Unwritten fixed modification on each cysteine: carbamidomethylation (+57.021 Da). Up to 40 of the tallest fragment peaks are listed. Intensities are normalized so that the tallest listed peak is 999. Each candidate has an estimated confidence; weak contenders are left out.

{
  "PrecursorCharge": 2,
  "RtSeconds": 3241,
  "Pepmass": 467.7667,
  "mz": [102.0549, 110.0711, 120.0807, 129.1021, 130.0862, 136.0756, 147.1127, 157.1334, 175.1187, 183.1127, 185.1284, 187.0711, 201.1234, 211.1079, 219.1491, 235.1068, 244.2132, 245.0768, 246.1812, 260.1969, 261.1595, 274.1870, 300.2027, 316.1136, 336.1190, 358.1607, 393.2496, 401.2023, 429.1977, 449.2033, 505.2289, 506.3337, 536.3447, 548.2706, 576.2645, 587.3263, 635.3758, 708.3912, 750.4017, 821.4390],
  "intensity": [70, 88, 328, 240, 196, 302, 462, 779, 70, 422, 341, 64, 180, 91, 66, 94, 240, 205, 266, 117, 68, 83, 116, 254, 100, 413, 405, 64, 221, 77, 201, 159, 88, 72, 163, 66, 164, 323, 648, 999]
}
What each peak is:
y_7: 821.4390
a_2: 157.1334
y_6: 750.4017
y_1: 147.1127
internal-DEI: 358.1607
y_3: 393.2496
b_2: 185.1284
immonium F: 120.0807
y_2: 246.1812
internal-ADE: 316.1136
y_1-H2O: 129.1021
b_4: 429.1977
internal-DE: 245.0768
internal-DEIF: 505.2289
y_1-NH3: 130.0862
y_5: 635.3758
y_4: 506.3337
immonium E: 102.0549
internal-IF: 261.1595
a_4: 401.2023
internal-AD: 187.0711
Putative IDs:
#1 IADEIFVK	99%
Modified residues: none | Molecular formula: C44H71N9O13 | Calculated monoisotopic mass: 933.5171 Da | Protein match: Phosphatidylinositol 3,4,5-trisphosphate 3-phosphatase and dual-specificity protein phosphatase PTEN (EHI_197010, C4LVB8) | Precursor neutral mass: 933.519 Da | Order not fixed by the main ion series: none

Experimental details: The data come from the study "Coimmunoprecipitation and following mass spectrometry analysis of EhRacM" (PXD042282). Organism: Entamoeba histolytica HM-1:IMSS. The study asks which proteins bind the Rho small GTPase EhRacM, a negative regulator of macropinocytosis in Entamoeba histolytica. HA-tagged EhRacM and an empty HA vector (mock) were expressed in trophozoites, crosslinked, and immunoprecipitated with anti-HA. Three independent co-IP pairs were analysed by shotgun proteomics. Sample conditions: strain: HM-1:IMSS; material: trophozoites; genotype: empty vector (pEhEx-HA mock); treatment: DSP crosslinking; medium: BIS medium; extract: anti-HA co-immunoprecipitation eluate. Protease used: trypsin. The data come from Orbitrap Fusion Lumos.